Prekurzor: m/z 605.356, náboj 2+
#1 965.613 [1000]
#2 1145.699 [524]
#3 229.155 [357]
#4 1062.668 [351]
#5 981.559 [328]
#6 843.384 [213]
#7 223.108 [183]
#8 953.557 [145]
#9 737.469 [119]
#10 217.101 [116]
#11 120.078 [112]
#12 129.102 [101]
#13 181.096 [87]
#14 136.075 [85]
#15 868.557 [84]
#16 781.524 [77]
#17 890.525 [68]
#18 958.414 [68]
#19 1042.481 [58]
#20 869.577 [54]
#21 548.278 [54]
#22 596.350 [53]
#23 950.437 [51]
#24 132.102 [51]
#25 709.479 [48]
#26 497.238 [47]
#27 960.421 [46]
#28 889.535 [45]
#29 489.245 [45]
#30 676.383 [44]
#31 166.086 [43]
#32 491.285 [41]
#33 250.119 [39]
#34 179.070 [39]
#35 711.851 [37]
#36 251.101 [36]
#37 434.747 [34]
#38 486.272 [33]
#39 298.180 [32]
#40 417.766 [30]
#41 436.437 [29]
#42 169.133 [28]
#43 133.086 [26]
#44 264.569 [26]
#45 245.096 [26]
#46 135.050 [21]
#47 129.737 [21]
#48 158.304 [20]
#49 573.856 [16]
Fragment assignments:
- y1 +L, 132.10
- y2 +P, 229.16
- y7, 781.52
- y8 +S, 868.56
- y9 +P, 965.61
- y10 +P, 1062.67
- b2 +M[+15.9949]P, 245.10
- b8++, 434.75
- b9 +L, 981.56
- b9++, 491.29
- b2-CH4SO, 181.10
- a2, 217.10
- a9, 953.56
- prec-H2O++, 596.35
Sequence: M[+15.9949]PPSGLRLLPL (confidence 99%)
Calculated monoisotopic mass: 1208.6951 Da; Matched intensity: 53%; Cleavages seen: 7 of 10; Protein: Transforming growth factor beta-1 proprotein (TGFB1, P01137); Observed mass: 1208.697 Da

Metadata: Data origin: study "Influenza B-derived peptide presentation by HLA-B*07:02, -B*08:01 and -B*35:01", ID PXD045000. In terms of species, the sample is from Homo sapiens. Experimental condition: strain: C1R.B*07:02; material: B-lymphoblastoid cells; genotype: transfected with HLA-B*07:02; treatment: uninfected; extract: HLA class I peptides immunopurified with W6/32 antibody; fraction: pool 8. The peptides were analyzed without enzymatic digestion. Acquisition instrument: Q Exactive.